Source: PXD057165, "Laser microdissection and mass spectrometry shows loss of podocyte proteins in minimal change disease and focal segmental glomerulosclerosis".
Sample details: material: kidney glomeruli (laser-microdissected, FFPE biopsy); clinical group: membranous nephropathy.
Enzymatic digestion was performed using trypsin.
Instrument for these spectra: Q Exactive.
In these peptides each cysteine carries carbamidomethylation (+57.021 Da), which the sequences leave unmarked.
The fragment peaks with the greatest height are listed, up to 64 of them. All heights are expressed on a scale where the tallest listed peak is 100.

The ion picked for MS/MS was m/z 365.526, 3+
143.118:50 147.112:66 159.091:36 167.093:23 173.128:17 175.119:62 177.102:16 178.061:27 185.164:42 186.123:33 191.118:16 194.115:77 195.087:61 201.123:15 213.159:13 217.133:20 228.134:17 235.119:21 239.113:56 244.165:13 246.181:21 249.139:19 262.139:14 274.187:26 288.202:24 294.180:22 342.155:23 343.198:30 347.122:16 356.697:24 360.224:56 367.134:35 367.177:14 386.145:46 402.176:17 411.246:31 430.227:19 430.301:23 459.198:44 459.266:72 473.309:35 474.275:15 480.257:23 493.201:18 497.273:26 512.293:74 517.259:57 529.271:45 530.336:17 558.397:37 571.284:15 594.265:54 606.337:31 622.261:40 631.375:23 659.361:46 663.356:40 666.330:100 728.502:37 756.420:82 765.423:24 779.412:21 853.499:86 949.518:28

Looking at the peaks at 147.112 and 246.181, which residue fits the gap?
The residue mass of valine (V) is 99.068, which matches the gap of 99.069.

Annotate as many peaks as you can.
147.11 → y1
239.11 → b2
360.22 → y3
594.27 → a5
459.20 → b4
622.26 → b5
473.31 → y4
343.20 → y3-17
246.18 → y2
402.18 → b3

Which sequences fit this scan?
THYGYINVK (99%)

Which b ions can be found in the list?
b2, b3, b4 and b5.

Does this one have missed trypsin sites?
The peptide contains none.

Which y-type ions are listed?
y1, y2, y3 and y4.

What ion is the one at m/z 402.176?
The ion observed at m/z 402.176 is b3. It represents the first 3 residues (THY), charge 1+.